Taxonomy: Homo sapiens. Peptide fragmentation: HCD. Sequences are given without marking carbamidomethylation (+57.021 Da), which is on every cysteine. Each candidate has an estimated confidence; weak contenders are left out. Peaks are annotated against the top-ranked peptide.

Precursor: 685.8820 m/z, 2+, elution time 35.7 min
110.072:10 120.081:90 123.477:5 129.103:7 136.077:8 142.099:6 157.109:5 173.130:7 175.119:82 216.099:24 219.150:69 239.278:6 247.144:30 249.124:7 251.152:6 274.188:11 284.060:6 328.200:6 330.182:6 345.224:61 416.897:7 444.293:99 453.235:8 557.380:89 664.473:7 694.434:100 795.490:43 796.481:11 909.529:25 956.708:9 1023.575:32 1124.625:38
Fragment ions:
y_1+	175.119
y_2+	274.188
y_3+	345.224
y_4+	444.293
y_5+	557.380
y_6+	694.434
y_7+	795.490
y_8+	909.529
y_9+	1023.575
y_10+	1124.625
b_2+	247.144
y_1-H2O+	157.109
y_3-NH3+	328.200
b_3-H2O+	330.182
a_2+	219.150
int(TN)	216.099
int(FT)	249.124
int(HI)	251.152
imm. H	110.072
imm. F	120.081
Call: VFTNNTHIVAVR [0.99]
Theoretical neutral mass: 1369.7466 Da; Precursor mass error: +2.1 ppm; Species: Homo sapiens; Neutral mass: 1369.749 Da